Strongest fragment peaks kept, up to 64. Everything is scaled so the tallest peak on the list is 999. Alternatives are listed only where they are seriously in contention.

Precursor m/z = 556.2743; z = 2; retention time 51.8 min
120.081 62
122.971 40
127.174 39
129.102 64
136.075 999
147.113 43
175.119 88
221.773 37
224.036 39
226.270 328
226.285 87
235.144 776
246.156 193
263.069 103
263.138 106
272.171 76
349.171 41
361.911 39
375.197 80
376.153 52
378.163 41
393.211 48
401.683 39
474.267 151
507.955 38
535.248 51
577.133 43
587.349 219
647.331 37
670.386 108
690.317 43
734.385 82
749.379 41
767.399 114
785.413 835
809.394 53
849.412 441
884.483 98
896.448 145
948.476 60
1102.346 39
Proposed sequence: YVDM[+15.9949]LVEAR (confidence 99%)
Modifications: oxidation on M4
Formula: C48H78N12O16S
Measured neutral mass: 1110.534 Da
Stretches of unproven order: none
Fragment ions: 136.08 is Imm-Y, 785.41 is y7-CH4SO+, 235.14 is a2+, 849.41 is y7+, 587.35 is y5+, 246.16 is y2+, 474.27 is y4+, 670.39 is y6-CH4SO+, 263.14 is b2+, 263.07 is internal-DM[+15.9949], 884.48 is y8-CH4SO+, 175.12 is y1+, 734.39 is y6+, 375.20 is y3+, 948.48 is y8+, 376.15 is internal-DM[+15.9949]L, 378.16 is b3+

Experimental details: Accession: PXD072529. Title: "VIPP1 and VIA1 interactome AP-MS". The study covers Synechocystis sp. PCC 6803 and Chlamydomonas reinhardtii. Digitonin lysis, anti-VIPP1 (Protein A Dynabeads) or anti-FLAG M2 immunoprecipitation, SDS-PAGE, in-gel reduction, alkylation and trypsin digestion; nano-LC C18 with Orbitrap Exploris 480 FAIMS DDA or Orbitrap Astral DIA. Sample conditions: extract: co-immunoprecipitation eluate, in-gel trypsin digest. Cleavage enzyme: trypsin. Fragmentation used: HCD.